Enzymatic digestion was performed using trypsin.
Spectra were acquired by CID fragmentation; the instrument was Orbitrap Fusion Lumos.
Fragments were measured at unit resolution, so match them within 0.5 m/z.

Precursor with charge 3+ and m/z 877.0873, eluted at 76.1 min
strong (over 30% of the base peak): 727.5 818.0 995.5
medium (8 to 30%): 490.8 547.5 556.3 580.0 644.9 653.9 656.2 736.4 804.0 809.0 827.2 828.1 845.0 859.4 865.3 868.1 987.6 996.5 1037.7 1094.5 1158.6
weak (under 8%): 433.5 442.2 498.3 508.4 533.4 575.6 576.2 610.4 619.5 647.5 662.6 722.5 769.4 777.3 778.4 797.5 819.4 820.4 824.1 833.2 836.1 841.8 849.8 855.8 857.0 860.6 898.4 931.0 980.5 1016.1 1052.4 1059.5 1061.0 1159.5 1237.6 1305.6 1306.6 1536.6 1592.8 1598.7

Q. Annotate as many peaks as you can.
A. 656.2 is y6, 769.4 is y7, 898.4 is y8, 995.5 is y9, 498.3 is y9++, 1158.6 is y10, 580.0 is y10++, 1305.6 is y11, 1536.6 is y14, 1037.7 is y19++, 1094.5 is y20++, 442.2 is b1, 556.3 is b2, 980.5 is b6, 490.8 is b6++, 547.5 is b7++, 1237.6 is b9, 619.5 is b9++, 736.4 is b11++, 818.0 is b12++, 931.0 is b14++, 987.6 is b15++, 1016.1 is b16++, 1059.5 is b17++, 727.5 is b11-H2O++, 809.0 is b12-H2O++, 996.5 is y9 M+1, 1159.5 is y10 M+1, 1306.6 is y11 M+1

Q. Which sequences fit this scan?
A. [TMTpro]-HNPPDDIGSSFYPELGSYSSR
Assignment confidence: very strong

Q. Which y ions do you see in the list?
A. y6, y7, y8, y9, y10, y11, y14, y19 and y20.